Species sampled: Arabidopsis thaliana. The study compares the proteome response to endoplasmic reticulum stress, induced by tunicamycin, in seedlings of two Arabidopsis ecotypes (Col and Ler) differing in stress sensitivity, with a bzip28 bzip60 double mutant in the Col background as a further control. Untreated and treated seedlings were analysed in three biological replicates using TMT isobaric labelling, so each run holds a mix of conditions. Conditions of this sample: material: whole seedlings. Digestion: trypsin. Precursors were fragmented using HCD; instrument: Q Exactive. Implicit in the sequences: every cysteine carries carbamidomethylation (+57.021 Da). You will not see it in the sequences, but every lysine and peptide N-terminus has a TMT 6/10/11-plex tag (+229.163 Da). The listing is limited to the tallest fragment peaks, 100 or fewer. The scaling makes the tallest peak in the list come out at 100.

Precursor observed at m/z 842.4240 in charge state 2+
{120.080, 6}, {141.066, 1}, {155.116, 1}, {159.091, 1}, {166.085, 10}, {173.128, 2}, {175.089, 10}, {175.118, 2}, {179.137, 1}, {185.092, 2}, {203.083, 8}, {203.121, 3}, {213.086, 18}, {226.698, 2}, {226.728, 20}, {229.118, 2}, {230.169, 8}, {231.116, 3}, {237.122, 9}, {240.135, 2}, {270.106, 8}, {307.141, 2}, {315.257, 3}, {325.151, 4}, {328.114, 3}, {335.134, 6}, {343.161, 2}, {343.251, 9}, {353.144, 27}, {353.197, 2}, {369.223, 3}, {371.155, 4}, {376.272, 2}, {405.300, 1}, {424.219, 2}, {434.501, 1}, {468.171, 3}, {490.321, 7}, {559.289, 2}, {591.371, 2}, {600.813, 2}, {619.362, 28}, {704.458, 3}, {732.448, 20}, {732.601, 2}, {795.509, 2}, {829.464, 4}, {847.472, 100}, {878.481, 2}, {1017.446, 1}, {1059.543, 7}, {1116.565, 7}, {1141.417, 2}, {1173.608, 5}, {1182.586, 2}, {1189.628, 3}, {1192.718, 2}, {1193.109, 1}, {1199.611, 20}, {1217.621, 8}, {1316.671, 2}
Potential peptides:
#1 LFEIDPDGTVMAF (99%)
Mods: only the fixed ones; Chemical formula: C75[13C]4H119N14[15N]O23S; Precursor mass error: -5.6 ppm; Matched intensity: 74%; Bond coverage: 11 of 12; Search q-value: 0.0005; Neutral mass: 1682.833 Da; Cleavage: one end was not made by the enzyme
Identified fragments: 120.080 [F immonium]; 166.085 [y1]; 175.089 [internal-MA-CO]; 185.092 [internal-DP-CO]; 203.083 [internal-MA]; 203.121 [internal-VM-CO]; 213.086 [internal-DP]; 229.118 [internal-ID]; 230.169 [cleaved tag]; 231.116 [internal-VM]; 237.122 [y2]; 270.106 [internal-PDG]; 315.257 [a1]; 328.114 [internal-DPD]; 343.251 [b1]; 371.155 [internal-PDGT]; 490.321 [b2]; 591.371 [a3]; 619.362 [b3]; 704.458 [a4]; 732.448 [b4]; 829.464 [b5-H2O]; 847.472 [b5]; 1059.543 [b7]; 1116.565 [b8]; 1189.628 [a9]; 1199.611 [b9-H2O]; 1217.621 [b9]; 1316.671 [b10]